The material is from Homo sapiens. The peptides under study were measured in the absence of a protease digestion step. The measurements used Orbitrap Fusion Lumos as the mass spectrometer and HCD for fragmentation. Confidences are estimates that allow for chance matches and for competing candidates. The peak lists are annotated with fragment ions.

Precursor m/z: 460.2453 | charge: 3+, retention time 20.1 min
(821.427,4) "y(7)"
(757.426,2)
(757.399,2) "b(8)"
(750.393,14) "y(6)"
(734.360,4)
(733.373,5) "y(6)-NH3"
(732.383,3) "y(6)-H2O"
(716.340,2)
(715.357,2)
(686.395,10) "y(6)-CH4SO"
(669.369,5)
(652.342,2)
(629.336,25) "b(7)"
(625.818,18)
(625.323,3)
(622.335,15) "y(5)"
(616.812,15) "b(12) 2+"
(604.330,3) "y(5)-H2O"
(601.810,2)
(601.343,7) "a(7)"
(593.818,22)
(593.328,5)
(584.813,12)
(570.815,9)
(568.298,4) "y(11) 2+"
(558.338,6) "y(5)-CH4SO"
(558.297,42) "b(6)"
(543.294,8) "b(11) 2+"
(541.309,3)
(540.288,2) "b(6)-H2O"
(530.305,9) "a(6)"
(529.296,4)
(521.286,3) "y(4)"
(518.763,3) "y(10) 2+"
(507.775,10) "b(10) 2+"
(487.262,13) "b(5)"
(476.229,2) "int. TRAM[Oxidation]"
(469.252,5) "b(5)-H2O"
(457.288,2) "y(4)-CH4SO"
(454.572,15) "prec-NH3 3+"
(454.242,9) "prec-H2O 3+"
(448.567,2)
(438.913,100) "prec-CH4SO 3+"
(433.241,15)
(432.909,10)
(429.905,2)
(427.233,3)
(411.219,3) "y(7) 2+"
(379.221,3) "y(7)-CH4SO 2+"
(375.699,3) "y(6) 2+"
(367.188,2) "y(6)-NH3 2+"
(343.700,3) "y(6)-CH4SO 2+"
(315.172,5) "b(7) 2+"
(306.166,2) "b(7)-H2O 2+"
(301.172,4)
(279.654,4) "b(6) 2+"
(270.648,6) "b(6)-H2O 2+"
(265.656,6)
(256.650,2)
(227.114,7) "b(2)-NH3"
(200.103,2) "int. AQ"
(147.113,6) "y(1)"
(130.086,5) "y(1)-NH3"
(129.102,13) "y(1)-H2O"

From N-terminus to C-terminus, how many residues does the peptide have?
13 residues in total.

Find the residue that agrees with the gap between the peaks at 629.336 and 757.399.
The match is glutamine (Q): gap 128.063, residue mass 128.059.

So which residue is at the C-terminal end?
Lysine (K).

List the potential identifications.
* SRVGSAAQTRAM[Oxidation]K - confident, 99%

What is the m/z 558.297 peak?
m/z 558.297 is due to b(6), that is, the first 6 residues (SRVGSA), charge 1+.

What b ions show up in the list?
b5, b6, b7, b8, b10, b11 and b12.

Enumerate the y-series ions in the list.
y1, y4, y5, y6, y7, y10 and y11.